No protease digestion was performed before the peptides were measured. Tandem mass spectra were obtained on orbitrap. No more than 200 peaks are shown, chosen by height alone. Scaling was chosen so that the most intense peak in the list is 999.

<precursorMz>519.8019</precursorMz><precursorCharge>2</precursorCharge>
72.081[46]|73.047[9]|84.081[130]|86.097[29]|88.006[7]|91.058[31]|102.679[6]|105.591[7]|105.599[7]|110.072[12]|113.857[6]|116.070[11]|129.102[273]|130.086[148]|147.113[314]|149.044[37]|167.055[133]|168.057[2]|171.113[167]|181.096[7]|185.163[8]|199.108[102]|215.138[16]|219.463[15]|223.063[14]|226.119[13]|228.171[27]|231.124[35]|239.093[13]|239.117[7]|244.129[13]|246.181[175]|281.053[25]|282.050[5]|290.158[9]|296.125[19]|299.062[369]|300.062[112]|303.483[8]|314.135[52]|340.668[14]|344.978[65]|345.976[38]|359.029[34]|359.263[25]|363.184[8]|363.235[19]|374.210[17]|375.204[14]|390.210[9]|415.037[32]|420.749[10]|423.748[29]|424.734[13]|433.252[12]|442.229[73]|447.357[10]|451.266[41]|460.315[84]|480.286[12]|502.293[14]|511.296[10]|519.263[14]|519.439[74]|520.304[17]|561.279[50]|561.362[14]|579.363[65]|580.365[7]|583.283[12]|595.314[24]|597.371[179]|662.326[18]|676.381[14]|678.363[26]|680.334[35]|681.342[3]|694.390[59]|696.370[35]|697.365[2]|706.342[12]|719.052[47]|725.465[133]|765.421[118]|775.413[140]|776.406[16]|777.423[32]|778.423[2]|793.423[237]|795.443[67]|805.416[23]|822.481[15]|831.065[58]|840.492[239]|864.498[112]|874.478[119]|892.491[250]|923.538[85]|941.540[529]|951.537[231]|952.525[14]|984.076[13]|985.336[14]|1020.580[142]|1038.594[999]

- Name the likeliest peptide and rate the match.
  PTDKHTLVK - 99%

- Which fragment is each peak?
  y(1) 147.113, y(2) 246.181, y(3) 359.263, y(4) 460.315, y(5) 597.371, y(6) 725.465, y(6) 2+ 363.235, y(7) 840.492, y(7) 2+ 420.749, y(8) 941.540, b(2) 199.108, b(3) 314.135, b(4) 442.229, b(6) 680.334, b(6) 2+ 340.668, b(7) 793.423, b(8) 892.491, y(1)-H2O 129.102, y(1)-NH3 130.086, y(2)-H2O 228.171, y(5)-H2O 579.363, y(7)-H2O 822.481, y(8)-H2O 923.538, b(2)-H2O 181.096, b(3)-H2O 296.125, b(5)-H2O 561.279, b(6)-H2O 662.326, b(7)-H2O 775.413, b(8)-H2O 874.478, a(2) 171.113, a(7) 765.421, a(8) 864.498, prec 1038.594, internal TL 215.138, internal DK 244.129, internal HTLV 451.266, immonium V 72.081, immonium K-NH3 84.081, immonium L/I 86.097, immonium H 110.072, y(5)-H2O isotope 580.365, b(6) isotope 681.342